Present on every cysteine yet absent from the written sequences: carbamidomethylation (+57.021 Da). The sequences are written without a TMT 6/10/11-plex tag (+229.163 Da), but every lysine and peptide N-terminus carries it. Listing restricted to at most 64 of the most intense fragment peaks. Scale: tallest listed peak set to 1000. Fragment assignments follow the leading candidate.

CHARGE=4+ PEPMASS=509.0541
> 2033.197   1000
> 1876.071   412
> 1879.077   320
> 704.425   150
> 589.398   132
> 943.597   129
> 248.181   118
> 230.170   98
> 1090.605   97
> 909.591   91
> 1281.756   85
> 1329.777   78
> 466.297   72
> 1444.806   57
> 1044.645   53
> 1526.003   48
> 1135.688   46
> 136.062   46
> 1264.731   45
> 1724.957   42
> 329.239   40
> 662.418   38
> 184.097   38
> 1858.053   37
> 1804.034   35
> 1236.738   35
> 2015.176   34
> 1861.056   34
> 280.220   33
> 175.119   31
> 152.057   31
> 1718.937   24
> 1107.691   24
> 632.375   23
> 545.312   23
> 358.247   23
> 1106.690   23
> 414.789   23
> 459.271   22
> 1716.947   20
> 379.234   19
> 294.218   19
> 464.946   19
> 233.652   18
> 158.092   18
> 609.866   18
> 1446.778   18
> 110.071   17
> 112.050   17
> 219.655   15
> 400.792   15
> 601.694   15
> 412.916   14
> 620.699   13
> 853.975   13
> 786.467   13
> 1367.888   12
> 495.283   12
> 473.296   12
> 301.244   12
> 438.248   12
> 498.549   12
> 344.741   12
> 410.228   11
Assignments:
y7: 1090.605
y10: 1446.778
b1^2: 294.218
b3^2: 414.789
b4: 943.597
y4-H2O^2: 379.234
precursor: 2033.197
tag ion: 230.170
Top hit: KIQDLSDNREK
Match confidence: 0.90
Mods: only the fixed ones
Monoisotopic mass: 2032.1885 Da
Intensity explained: 35%
Bonds covered: 3 of 10
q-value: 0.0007
Protein match: Kinetochore protein Nuf2 (NUF2, Q9BZD4)
Protein's organism: Homo sapiens

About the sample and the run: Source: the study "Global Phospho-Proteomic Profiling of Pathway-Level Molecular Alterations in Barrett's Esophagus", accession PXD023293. Sample: Homo sapiens. Recorded for this sample: material: esophageal biopsy; multiplexed: Barrett's esophagus, paired adjacent normal and non-Barrett's control biopsies. Digest: trypsin. What were the spectra measured on? Q Exactive HF-X. Fragment m/z values are singly charged equivalents where a charge could be assigned, and as recorded otherwise.